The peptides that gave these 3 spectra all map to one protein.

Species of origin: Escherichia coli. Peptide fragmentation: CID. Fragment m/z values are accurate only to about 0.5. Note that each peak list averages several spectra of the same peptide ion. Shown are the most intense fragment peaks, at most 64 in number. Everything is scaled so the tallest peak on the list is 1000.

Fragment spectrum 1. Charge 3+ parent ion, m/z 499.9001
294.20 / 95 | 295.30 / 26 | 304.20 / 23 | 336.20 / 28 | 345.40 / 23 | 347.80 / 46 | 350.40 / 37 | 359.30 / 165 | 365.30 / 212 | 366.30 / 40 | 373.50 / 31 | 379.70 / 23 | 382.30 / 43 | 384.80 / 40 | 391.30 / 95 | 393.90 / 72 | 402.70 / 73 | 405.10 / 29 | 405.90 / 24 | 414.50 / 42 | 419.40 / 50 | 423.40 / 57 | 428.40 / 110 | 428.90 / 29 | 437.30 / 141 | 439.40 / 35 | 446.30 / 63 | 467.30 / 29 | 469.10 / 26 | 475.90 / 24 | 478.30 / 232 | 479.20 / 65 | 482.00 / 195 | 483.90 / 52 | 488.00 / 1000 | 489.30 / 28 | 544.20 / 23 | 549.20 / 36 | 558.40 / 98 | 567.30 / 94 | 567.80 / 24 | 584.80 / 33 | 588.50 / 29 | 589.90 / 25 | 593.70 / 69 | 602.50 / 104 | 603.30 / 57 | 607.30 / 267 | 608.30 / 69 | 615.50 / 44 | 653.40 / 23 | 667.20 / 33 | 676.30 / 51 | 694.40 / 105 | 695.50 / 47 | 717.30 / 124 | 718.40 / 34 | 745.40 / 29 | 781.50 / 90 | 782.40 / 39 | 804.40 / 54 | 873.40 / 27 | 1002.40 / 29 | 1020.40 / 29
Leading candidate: SYHDVDSSELAFK
Match probability: 0.99
Other possibilities: n/a
Fragment assignments: 294.20 -> y2 | 347.80 -> y6(2+) | 359.30 -> b6(2+) | 365.30 -> y3 | 366.30 -> y3 iso1 | 391.30 -> y7(2+) | 402.70 -> b7(2+) | 437.30 -> b8-H2O(2+) | 478.30 -> y4 | 479.20 -> y4 iso1 | 558.40 -> b10-H2O(2+) | 567.30 -> b10(2+) | 602.50 -> b5 or b11(2+) | 607.30 -> y5 | 608.30 -> y5 iso1 | 694.40 -> y6 | 695.50 -> y6 iso1 | 717.30 -> b6 | 718.40 -> b6 iso1 | 781.50 -> y7 | 782.40 -> y7 iso1 | 804.40 -> b7 | 1020.40 -> b9

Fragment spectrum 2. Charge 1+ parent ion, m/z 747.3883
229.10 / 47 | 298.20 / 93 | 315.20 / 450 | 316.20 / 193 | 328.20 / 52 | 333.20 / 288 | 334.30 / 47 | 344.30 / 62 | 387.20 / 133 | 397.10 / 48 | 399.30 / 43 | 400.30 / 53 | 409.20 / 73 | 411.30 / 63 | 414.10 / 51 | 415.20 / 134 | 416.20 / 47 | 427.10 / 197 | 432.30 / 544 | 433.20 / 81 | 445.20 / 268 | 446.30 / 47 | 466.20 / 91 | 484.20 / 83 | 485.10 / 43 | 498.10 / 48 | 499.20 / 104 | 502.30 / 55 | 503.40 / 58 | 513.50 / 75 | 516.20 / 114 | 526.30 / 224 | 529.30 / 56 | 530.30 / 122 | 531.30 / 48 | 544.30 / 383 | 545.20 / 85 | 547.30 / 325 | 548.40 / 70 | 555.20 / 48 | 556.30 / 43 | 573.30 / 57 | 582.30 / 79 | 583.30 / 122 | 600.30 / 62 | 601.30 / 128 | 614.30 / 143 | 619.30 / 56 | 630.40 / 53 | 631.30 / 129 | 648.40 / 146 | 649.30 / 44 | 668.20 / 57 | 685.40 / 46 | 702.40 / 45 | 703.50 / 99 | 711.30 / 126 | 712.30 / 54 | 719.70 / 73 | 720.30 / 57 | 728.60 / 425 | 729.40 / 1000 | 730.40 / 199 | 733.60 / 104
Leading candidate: VTDVEGK
Match probability: 0.99
Other possibilities: n/a
Fragment assignments: 315.20 -> y3-H2O | 333.20 -> y3 | 387.20 -> a4 | 415.20 -> b4 | 416.20 -> b4 iso1 | 432.30 -> y4 | 433.20 -> y4 iso1 | 516.20 -> a5 | 526.30 -> b5-H2O | 530.30 -> y5-NH3 | 531.30 -> y5-NH3 iso1 | 544.30 -> b5 | 545.20 -> b5 iso1 | 547.30 -> y5 | 548.40 -> y5 iso1 | 583.30 -> b6-H2O | 601.30 -> b6 | 631.30 -> y6-NH3 | 648.40 -> y6 | 649.30 -> y6 iso1 | 729.40 -> parent-H2O

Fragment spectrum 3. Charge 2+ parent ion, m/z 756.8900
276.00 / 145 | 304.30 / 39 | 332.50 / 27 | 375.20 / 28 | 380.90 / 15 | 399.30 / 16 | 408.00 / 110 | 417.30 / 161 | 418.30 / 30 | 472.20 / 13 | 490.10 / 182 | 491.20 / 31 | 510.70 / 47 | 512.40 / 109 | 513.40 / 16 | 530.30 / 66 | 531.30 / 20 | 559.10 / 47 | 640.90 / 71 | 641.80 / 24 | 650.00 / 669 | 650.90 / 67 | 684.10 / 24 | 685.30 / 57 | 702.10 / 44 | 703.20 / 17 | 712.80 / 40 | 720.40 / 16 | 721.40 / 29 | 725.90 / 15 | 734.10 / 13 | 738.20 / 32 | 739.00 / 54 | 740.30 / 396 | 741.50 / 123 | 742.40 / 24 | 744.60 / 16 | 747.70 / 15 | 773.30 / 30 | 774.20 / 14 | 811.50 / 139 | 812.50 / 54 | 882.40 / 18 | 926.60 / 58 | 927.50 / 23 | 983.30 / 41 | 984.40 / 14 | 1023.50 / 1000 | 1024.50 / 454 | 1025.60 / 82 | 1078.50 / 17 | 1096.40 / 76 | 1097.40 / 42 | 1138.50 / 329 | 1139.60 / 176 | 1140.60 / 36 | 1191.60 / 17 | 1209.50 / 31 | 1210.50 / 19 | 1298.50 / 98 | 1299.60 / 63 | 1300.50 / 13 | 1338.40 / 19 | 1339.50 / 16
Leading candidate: TLC[Carbamidomethyl]DPDAPIILER
Match probability: 0.99
Other possibilities: n/a
Fragment assignments: 304.30 -> y2 | 375.20 -> b3 | 417.30 -> y3 | 418.30 -> y3 iso1 | 490.10 -> b4 | 491.20 -> b4 iso1 | 512.40 -> y9(2+) | 530.30 -> y4 | 531.30 -> y4 iso1 | 559.10 -> a5 | 650.00 -> y11(2+) | 684.10 -> b6-H2O | 702.10 -> b6 | 703.20 -> b6 iso1 | 740.30 -> y6 | 773.30 -> b7 | 774.20 -> b7 iso1 | 811.50 -> y7 | 812.50 -> y7 iso1 | 926.60 -> y8 | 927.50 -> y8 iso1 | 983.30 -> b9 | 984.40 -> b9 iso1 | 1023.50 -> y9 | 1024.50 -> y9 iso1 | 1096.40 -> b10 | 1097.40 -> b10 iso1 | 1138.50 -> y10 | 1139.60 -> y10 iso1 | 1209.50 -> b11 | 1210.50 -> b11 iso1 | 1298.50 -> y11 | 1299.60 -> y11 iso1

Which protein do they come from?
Elongation factor G (fusA, P0A6M8).

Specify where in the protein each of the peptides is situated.
TLCDPDAPIILER (396-408), VTDVEGK (498-504), SYHDVDSSELAFK (582-594).

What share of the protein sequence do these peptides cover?
Residue count: 33 covered of 704 total (5%).